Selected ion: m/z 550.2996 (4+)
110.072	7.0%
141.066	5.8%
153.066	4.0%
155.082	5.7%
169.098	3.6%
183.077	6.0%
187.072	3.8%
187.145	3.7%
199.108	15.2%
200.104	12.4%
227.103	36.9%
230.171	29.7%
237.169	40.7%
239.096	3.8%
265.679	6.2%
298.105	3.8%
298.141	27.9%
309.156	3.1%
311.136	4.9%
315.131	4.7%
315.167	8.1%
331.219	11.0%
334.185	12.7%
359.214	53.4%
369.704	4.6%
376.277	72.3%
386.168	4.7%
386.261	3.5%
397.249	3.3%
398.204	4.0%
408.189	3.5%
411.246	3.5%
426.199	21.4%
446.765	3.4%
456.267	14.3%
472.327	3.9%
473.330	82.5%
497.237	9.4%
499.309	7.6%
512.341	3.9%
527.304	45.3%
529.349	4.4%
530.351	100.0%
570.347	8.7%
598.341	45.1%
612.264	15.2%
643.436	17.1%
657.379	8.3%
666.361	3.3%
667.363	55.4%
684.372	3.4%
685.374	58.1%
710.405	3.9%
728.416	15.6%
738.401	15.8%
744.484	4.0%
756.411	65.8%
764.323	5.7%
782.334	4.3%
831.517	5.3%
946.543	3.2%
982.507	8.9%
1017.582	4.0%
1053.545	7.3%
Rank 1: [TMT6plex]-EPAASAPEAQAN[Deamidated]STLGPK[TMT6plex], probability 95%
Monoisotopic mass: 2197.1632 Da
Explained intensity: 89%
Backbone bonds with an ion: 16 of 17
Peak labels: [(376.277, "y1"), (473.330, "y2"), (237.169, "y2^2"), (530.351, "y3"), (265.679, "y3^2"), (643.436, "y4"), (744.484, "y5"), (831.517, "y6"), (946.543, "y7"), (1017.582, "y8"), (359.214, "b1"), (456.267, "b2"), (527.304, "b3"), (598.341, "b4"), (685.374, "b5"), (756.411, "b6"), (982.507, "b8"), (1053.545, "b9"), (512.341, "y3-H2O"), (667.363, "b5-H2O"), (738.401, "b6-H2O"), (331.219, "a1"), (499.309, "a3"), (570.347, "a4"), (657.379, "a5"), (728.416, "a6"), (155.082, "int GP"), (169.098, "int PA"), (187.072, "int AN[Deamidated]"), (199.108, "int PE-CO"), (200.104, "int AQ"), (227.103, "int PE"), (298.141, "int APE"), (315.131, "int QAN[Deamidated]"), (386.168, "int AQAN[Deamidated]"), (398.204, "int PAASA"), (426.199, "int PEAQ"), (497.237, "int PEAQA"), (612.264, "int PEAQAN[Deamidated]"), (230.171, "whole tag")]

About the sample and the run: Taxon: Mus musculus. Conditions of this sample: strain: C57BL/6J; material: pancreatic islets.